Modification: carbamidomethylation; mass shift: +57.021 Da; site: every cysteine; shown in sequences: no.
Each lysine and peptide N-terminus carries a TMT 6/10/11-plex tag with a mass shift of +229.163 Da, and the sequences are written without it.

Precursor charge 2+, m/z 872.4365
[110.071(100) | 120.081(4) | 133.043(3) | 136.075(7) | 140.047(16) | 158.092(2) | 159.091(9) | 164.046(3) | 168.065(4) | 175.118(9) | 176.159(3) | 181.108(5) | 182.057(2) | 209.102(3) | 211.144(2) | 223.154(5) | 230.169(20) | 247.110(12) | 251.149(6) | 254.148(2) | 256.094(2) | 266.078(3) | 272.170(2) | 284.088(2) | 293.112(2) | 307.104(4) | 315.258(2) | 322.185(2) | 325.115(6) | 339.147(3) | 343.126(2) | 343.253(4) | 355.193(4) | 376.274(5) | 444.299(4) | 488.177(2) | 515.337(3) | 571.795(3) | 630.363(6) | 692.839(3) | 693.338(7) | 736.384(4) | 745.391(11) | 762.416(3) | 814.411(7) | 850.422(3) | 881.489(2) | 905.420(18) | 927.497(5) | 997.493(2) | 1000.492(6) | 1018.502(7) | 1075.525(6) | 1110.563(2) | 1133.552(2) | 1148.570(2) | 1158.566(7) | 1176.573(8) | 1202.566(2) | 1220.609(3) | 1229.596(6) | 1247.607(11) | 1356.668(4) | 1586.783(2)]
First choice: LTADDCIGTAHLPM
Confidence: confident
Chemical formula: C71[13C]4H123N18[15N]O24S2
Explained intensity: 64%
Cleavages seen: 12 of 13
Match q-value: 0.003
Taxon: Nematostella vectensis
Measured neutral mass: 1742.858 Da
Marked peaks: 247.110 -> y2, 343.253 -> b1, 444.299 -> b2, 515.337 -> b3, 630.363 -> b4, 745.391 -> b5, 905.420 -> b6, 1018.502 -> b7, 1075.525 -> b8, 1176.573 -> b9, 1247.607 -> b10, 692.839 -> b11^2+, 1000.492 -> b7-H2O, 1158.566 -> b9-H2O, 1229.596 -> b10-H2O, 315.258 -> a1, 1148.570 -> a9, 181.108 -> AH-CO internal, 209.102 -> AH internal, 211.144 -> LP internal, 223.154 -> HL-CO internal, 251.149 -> HL internal, 322.185 -> AHL internal, 110.071 -> imm. H, 133.043 -> imm. C(cam), 230.169 -> intact tag

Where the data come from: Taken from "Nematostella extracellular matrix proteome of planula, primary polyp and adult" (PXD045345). Organism(s): Nematostella vectensis. Proteins were digested with trypsin. Analysis was carried out on Q Exactive.